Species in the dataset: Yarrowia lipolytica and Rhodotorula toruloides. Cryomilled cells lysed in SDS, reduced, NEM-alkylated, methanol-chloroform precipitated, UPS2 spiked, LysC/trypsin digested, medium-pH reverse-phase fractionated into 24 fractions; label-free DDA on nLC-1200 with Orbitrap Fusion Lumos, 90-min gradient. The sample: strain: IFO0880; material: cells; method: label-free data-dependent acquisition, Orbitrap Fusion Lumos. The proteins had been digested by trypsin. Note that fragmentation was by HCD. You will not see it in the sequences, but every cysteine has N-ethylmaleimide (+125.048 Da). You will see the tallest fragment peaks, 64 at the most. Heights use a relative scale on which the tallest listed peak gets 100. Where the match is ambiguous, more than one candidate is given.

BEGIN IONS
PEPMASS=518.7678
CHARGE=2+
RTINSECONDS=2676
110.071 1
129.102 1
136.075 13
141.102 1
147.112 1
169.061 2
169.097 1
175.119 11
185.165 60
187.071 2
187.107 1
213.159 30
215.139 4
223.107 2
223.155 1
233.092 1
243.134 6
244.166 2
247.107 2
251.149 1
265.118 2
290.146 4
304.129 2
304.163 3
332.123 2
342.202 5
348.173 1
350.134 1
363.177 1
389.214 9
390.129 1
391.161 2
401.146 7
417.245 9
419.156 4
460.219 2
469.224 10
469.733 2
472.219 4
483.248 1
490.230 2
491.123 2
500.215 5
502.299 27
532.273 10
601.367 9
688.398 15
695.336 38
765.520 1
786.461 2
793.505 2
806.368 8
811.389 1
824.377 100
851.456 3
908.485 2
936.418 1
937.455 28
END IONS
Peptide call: VLEYDLQ[+0.9840]R (very high, 99%)
Modified residues: deamidation on Q7; Elemental formula: C46H73N11O16; Theoretical neutral mass: 1035.5237 Da; Error: -2.5 ppm; Intensity explained: 69%; Backbone bonds with an ion: 7 of 7; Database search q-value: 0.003; Precursor neutral mass: 1035.521 Da; Order not fixed by the main ion series: none
Peaks accounted for:
ion	m/z
imm Y	136.075
y1	175.119
a2	185.165
b2	213.159
internal LE-28	215.139
internal LE	243.134
y2	304.163
b3	342.202
y5^2+	348.173
y3	417.245
y4	532.273
y5	695.336
y6-18	806.368
y6	824.377
y7	937.455